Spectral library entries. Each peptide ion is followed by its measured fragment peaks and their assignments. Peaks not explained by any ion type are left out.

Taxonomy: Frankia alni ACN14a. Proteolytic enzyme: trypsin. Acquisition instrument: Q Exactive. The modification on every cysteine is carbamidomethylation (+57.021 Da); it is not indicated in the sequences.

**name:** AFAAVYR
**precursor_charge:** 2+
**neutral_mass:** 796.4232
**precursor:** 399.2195
# m/z|rel. int. %|assignment
72.0816|11|immonium V
112.0875|3|immonium R-17
115.0872|5|int. AA-28
120.0812|99|immonium F
136.0759|10|immonium Y
143.0821|4|int. AA
143.1183|12|int. AV-28
158.0927|5|y1-17
171.1132|16|int. AV
175.1193|23|y1
191.1182|100|a2
219.1130|33|b2
242.1503|5|int. AAV
290.1496|8|b3
321.1555|12|y2-17
338.1827|7|y2
420.2247|3|y3-17
437.2511|13|y3
508.2888|30|y4
579.3260|59|y5
END
ID confidence: secure, 99%

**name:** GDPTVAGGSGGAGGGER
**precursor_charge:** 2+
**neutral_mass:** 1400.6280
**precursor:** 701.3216
# m/z|rel. int. %|assignment
171.1126|9|int. VA
175.1188|11|y1
181.0972|20|int. PT-18
199.1079|17|int. PT
270.1097|3|b3
280.1655|14|int. PTV-18
298.1764|8|int. PTV
343.1613|4|a4
353.1451|21|b4-18
369.2149|6|int. PTVA
371.1554|8|b4
442.2309|2|a5
452.2137|17|b5-18
470.2248|14|b5
523.2523|3|b6-18
541.2628|12|b6
598.2817|2|b7
603.2869|4|y7
606.2939|3|y15-18(2+)
615.2963|15|y15(2+)
660.3071|11|y8
747.3383|9|y9
804.3595|17|y10
844.3557|2|y11-17
861.3810|73|y11
914.4061|2|y12-18
915.3981|3|y12-17
932.4177|100|y12
1031.4884|18|y13
1132.5369|7|y14
END
ID confidence: secure, 99%

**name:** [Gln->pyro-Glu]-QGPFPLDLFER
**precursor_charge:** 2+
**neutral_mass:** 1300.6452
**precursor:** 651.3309
# m/z|rel. int. %|assignment
102.0554|6|immonium E
120.0810|18|immonium F
175.1190|30|y1
183.1492|25|int. PL-28
201.1231|9|int. LD-28
211.1439|9|int. PL
229.1180|10|int. LD
238.1185|6|a3
266.1133|66|b3
304.1617|7|y2
326.1707|20|int. PLD
385.1870|29|a4
413.1814|11|b4
445.2419|24|y7(2+)
451.2298|11|y3
564.3136|28|y4
679.3406|40|y5
792.4250|21|y6
889.4772|100|y7
END
ID confidence: secure, 99%